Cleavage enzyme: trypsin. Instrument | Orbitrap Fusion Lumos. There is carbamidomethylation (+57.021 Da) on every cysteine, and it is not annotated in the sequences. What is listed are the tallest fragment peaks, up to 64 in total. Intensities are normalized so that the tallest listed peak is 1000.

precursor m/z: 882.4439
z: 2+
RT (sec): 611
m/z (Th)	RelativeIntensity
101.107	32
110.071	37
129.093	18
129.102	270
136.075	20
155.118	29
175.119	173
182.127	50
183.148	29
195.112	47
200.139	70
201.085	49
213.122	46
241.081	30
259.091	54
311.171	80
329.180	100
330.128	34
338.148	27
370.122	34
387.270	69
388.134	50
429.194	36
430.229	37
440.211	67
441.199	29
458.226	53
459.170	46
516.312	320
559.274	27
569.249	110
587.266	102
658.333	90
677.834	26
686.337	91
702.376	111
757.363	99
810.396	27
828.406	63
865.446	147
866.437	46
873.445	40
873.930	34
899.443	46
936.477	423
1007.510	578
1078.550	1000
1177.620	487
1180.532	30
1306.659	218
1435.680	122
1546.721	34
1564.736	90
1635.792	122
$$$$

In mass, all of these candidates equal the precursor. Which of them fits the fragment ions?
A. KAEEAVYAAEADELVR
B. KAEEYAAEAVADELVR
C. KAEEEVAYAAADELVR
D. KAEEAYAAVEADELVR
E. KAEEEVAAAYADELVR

The peptide is KAEEEVAAAYADELVR (E).

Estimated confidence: 0.99
Explained peaks:
| m/z | ion |
|---|---|
| 1078.550 | y10 |
| 1007.510 | y9 |
| 1177.620 | y11 |
| 936.477 | y8 |
| 516.312 | y4 |
| 1306.659 | y12 |
| 175.119 | y1 |
| 865.446 | y7 |
| 1635.792 | y15 |
| 702.376 | y6 |
| 569.249 | b5-H2O |
| 587.266 | b5 |
| 329.180 | b3 |
| 757.363 | b7 |
| 686.337 | b6 |
| 1564.736 | y14 |
| 311.171 | b3-H2O |
| 200.139 | b2 |
| 387.270 | y3 |
| 440.211 | b4-H2O |
| 828.406 | b8 |
| 259.091 | internal-EE |
| 458.226 | b4 |
| 388.134 | internal-EEE |
| 182.127 | b2-H2O |
| 201.085 | internal-AE |
| 899.443 | b9 |
| 459.170 | internal-AEEE |
| 873.445 | prec-H2O 2+ |
| 430.229 | a4 |
| 429.194 | internal-EEVA |
| 330.128 | internal-AEE |
| 1546.721 | y14-H2O |
| 370.122 | internal-EEE-H2O |
| 873.930 | prec-NH3 2+ |
| 101.107 | a1 |
| 241.081 | internal-EE-H2O |
| 441.199 | b4-NH3 |
| 810.396 | b8-H2O |
| 559.274 | a5 |
| 136.075 | Imm-Y |